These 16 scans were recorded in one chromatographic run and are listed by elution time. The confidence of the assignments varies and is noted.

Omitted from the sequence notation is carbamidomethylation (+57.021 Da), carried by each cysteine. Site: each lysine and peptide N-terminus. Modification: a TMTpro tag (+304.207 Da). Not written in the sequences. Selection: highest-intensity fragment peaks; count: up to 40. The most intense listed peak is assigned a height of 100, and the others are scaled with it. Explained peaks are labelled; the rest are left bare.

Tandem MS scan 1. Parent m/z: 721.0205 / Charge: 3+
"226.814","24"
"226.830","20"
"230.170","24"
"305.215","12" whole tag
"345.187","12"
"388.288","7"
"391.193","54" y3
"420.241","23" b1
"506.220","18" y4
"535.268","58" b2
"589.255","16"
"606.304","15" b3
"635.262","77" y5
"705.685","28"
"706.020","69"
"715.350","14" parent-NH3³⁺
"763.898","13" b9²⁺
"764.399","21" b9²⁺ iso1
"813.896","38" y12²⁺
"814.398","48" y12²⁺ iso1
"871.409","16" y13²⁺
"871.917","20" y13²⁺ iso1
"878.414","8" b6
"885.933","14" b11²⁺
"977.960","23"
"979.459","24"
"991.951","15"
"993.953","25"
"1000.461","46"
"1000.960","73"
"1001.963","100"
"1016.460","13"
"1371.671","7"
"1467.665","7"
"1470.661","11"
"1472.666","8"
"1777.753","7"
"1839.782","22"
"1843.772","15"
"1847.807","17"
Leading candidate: DDATGNKTDEDS[Formyl]TR
Reliability: 0.50
Could also be: DDATGNKTDEDST[Formyl]R [0.35]
From protein: Major outer membrane protein (Bd0427, Q6MQN4)

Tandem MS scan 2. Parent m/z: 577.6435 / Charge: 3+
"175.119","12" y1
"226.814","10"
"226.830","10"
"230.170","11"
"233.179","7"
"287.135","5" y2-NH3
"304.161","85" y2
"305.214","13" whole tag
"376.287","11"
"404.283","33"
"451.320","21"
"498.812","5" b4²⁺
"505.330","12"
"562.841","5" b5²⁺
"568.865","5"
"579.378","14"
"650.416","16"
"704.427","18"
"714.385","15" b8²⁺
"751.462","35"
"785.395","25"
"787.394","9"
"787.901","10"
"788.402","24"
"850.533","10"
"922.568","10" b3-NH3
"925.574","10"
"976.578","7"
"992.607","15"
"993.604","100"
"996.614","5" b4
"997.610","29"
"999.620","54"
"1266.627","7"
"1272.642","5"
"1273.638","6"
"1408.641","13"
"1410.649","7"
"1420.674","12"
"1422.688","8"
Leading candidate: KMAGQMGN[Deamidated]ER
Reliability: 0.70
Could also be: anything else [0.30]

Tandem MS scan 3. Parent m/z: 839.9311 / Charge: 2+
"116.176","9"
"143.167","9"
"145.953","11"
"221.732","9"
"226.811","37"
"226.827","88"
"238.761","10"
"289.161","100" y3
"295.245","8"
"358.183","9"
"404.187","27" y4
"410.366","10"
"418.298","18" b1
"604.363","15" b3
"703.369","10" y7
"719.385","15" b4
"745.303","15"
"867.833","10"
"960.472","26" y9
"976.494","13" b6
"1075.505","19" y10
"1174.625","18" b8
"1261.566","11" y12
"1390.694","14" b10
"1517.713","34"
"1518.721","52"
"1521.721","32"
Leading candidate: LADDEQVVTN[Deamidated]GGR
Reliability: 0.99
Could also be: none close
Formula: C63[13C]7H116N18[15N]2O27
Cleavages seen: 7 of 12
Residues the ladder does not order: A2-D3, E5-Q6, G11-R13

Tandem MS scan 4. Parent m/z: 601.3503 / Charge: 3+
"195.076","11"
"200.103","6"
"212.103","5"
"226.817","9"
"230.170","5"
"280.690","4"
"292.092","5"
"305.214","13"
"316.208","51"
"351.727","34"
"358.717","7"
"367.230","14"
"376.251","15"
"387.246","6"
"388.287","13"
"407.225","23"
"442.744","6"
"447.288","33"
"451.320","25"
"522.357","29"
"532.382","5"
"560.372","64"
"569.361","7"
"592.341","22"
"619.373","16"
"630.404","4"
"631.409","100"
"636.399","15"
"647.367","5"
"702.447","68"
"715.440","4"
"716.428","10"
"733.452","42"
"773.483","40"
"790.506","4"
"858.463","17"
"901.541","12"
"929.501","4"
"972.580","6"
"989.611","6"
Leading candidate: no peptide assigned

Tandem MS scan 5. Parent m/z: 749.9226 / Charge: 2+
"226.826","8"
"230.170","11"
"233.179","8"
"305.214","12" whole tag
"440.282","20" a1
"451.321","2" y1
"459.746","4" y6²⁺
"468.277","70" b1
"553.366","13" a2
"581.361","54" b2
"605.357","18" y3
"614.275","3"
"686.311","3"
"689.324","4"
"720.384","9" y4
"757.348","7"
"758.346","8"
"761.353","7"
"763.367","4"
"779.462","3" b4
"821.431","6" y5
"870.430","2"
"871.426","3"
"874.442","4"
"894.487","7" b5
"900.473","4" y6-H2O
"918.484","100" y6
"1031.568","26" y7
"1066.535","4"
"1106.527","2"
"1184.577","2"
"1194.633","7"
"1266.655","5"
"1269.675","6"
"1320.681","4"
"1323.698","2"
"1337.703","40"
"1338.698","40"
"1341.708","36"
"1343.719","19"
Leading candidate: YLPTDN[Ammonia-loss]GK
Reliability: 0.75
Could also be: anything else [0.25]

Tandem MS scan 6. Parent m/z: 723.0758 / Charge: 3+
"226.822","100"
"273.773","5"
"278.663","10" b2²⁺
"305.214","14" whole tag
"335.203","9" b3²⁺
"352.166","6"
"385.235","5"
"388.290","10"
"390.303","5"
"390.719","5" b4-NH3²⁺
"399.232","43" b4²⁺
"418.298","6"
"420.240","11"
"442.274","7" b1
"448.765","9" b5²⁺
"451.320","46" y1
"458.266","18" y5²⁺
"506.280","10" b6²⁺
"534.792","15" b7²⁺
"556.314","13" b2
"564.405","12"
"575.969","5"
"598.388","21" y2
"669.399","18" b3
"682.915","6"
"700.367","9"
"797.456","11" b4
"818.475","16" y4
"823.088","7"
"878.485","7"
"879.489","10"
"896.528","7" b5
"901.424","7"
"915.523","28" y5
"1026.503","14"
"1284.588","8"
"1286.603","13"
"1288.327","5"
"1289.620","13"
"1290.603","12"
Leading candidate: HNIQVN[Deamidated]GIAPGYFK
Reliability: 0.90
Could also be: none close
Formula: C88[13C]14H157N21[15N]4O26
Cleavages seen: 11 of 13
Residues the ladder does not order: I8-A9, G11-Y12

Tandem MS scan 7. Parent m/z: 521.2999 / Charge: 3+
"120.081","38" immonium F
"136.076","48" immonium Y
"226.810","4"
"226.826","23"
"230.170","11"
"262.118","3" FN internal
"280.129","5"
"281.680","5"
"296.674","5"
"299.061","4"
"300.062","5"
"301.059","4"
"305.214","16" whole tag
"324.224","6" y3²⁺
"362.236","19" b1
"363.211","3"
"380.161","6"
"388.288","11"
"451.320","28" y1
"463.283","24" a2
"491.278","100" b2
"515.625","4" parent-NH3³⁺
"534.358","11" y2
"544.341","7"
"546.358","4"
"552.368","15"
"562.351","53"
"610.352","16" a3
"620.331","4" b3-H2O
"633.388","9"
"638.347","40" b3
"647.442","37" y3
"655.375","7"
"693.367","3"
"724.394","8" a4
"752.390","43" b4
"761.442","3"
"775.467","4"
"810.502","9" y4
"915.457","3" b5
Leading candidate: GEFNYLT[Dehydrated]K
Reliability: 0.35
Could also be: anything else [0.65]

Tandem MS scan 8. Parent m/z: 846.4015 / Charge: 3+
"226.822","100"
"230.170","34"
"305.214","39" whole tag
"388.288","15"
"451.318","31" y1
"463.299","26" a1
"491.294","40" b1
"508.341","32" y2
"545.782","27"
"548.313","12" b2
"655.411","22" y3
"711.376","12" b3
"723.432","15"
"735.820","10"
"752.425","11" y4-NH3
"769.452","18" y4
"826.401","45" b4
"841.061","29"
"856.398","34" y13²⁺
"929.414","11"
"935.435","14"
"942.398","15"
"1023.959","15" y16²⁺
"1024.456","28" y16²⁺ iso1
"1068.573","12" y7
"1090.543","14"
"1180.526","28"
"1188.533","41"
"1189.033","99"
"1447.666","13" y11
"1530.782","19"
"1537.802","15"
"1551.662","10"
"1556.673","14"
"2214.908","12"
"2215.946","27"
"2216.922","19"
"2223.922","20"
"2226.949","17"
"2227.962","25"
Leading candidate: WGYDYTGNADNNANFGK, carrying a sodium ion in place of a proton (+21.982 Da) at an undetermined site
Reliability: 0.90
Could also be: none close

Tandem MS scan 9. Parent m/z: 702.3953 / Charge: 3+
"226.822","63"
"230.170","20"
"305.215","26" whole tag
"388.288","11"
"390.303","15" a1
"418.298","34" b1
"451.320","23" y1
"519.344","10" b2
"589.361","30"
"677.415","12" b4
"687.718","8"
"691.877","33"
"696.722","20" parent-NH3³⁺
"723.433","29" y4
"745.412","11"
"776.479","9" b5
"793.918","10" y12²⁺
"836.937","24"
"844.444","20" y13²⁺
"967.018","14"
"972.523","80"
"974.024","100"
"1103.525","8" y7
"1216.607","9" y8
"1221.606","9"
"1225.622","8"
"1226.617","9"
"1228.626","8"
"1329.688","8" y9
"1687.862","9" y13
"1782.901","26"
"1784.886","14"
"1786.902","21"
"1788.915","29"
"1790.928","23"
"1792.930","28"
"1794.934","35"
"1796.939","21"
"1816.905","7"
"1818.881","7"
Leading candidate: ITTGVLLNEDGSQK + a sodium ion in place of a proton (+21.982 Da) (site open)
Reliability: 0.90
Could also be: none close
From protein: DNA-directed RNA polymerase subunit beta (rpoB, Q6MJ09)

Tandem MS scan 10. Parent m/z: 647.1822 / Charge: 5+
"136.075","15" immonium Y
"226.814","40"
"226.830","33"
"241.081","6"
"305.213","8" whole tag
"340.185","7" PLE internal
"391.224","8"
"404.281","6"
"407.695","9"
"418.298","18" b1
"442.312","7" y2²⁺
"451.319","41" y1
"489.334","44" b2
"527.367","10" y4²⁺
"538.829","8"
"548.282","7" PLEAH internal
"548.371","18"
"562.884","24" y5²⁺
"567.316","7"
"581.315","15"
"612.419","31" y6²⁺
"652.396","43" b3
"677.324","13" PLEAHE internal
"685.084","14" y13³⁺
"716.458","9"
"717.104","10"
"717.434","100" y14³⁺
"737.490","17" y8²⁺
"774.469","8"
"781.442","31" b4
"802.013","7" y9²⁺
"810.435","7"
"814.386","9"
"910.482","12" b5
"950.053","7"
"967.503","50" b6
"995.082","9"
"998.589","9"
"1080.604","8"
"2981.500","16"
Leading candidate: IAYEEGLPLEAHEHIVAAVKK isolated at M+2
Reliability: 0.99
Could also be: none close
Formula: C130[13C]21H244N30[15N]6O40
Cleavages seen: 15 of 20
From protein: Putative transferase (Bd3156, Q6MIJ9)
Residues the ladder does not order: L9-H12, H14-I15, A18-V19

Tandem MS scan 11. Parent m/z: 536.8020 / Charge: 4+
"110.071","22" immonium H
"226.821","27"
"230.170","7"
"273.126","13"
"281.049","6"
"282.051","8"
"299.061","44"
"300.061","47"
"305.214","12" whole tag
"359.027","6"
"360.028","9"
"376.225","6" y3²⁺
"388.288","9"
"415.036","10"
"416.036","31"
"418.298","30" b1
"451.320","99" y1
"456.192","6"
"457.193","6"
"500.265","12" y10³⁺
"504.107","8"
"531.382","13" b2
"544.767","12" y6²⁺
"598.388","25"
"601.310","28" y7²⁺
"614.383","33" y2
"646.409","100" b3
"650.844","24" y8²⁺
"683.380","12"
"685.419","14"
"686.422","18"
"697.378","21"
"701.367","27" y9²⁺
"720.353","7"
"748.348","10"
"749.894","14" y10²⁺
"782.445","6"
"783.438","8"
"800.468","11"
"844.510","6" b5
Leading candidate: LLDPTVIGEEHYK with a sodium ion in place of a proton (+21.982 Da) (unlocalised)
Reliability: 0.90
Could also be: none close
From protein: ATP synthase subunit beta (atpD, Q6MGM7)

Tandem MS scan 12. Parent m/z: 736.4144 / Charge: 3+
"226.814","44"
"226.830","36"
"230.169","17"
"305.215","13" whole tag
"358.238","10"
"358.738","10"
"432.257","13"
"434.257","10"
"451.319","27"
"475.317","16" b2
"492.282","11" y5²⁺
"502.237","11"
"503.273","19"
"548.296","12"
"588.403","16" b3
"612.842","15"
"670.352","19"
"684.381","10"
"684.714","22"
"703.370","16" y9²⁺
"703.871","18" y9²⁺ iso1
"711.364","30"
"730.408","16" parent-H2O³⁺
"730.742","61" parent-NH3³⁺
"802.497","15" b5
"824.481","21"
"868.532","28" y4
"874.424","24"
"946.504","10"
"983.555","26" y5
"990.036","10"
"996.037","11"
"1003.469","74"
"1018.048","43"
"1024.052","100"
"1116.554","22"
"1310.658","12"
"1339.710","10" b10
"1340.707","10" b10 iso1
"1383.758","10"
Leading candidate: AVLVDSVVDDKFNR + a sodium ion in place of a proton (+21.982 Da) (site open)
Reliability: 0.40
Could also be: anything else [0.60]

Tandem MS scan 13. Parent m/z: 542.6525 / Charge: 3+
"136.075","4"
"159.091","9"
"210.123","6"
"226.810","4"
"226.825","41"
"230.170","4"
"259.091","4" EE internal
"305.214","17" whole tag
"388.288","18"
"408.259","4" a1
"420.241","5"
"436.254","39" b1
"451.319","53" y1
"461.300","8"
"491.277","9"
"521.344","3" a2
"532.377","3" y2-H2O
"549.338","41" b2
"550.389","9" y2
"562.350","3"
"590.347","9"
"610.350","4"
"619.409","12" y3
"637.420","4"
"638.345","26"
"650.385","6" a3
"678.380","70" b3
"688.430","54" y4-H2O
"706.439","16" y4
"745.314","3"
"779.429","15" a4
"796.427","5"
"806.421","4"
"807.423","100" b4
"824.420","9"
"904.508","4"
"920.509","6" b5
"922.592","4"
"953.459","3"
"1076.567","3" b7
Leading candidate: MLEEISS[Dehydrated]VK
Reliability: 0.45
Could also be: MLEEIS[Dehydrated]SVK [0.40]

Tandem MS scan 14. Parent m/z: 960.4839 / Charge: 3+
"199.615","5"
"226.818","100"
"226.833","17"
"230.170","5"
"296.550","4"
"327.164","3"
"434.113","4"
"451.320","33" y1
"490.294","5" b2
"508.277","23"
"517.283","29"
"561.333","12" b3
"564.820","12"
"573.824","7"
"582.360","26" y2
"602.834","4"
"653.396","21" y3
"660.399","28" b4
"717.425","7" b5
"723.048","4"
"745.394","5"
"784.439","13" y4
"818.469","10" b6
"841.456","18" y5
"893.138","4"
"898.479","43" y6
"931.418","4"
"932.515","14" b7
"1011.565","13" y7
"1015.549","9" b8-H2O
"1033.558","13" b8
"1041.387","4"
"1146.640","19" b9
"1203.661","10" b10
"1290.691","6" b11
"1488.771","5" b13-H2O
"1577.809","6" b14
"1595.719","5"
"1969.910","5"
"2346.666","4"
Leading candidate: GQAVGTNTIGSSEACMLGGMAMK
Reliability: 0.99
Could also be: none close
Formula: C106[13C]14H205N29[15N]4O39S4
Cleavages seen: 18 of 22
Specificity: one end was not made by the enzyme
Residues the ladder does not order: G1-Q2, S12-A14, C15-M16

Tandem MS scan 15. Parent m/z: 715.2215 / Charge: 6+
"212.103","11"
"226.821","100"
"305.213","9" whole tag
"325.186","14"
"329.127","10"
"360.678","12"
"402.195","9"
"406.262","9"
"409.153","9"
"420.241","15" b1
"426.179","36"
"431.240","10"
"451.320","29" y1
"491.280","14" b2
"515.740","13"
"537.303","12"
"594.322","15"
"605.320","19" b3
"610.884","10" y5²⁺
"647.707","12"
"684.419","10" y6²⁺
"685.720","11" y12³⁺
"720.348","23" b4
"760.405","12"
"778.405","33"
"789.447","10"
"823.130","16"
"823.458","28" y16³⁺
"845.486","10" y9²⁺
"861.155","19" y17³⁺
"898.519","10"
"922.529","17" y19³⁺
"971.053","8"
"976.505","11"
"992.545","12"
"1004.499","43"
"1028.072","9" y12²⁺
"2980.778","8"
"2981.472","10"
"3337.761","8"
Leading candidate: DANDTGSTEVQVALLTAQIN[Deamidated]HLQGHFAEHKK
Reliability: 0.50
Could also be: DANDTGSTEVQVALLTAQINHLQ[Deamidated]GHFAEHKK [0.15]; anything else [0.35]

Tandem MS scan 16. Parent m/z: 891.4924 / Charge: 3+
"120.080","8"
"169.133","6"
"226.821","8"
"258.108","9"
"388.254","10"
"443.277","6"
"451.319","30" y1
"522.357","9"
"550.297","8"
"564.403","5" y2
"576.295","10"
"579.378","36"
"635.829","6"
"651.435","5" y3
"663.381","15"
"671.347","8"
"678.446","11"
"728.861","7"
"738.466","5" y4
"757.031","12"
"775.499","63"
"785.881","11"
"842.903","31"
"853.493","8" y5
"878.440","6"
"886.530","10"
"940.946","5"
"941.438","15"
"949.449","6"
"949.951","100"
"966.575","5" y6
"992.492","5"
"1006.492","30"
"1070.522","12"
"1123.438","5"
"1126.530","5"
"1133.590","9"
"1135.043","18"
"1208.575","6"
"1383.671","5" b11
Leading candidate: LGN[Deamidated]GTTTNSMTPILIDSSIK
Reliability: 0.65
Could also be: LGNGTTTN[Deamidated]SMTPILIDSSIK [0.15]; anything else [0.20]

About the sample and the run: Proteins were proteolysed with trypsin. Recorded on Orbitrap Fusion Lumos.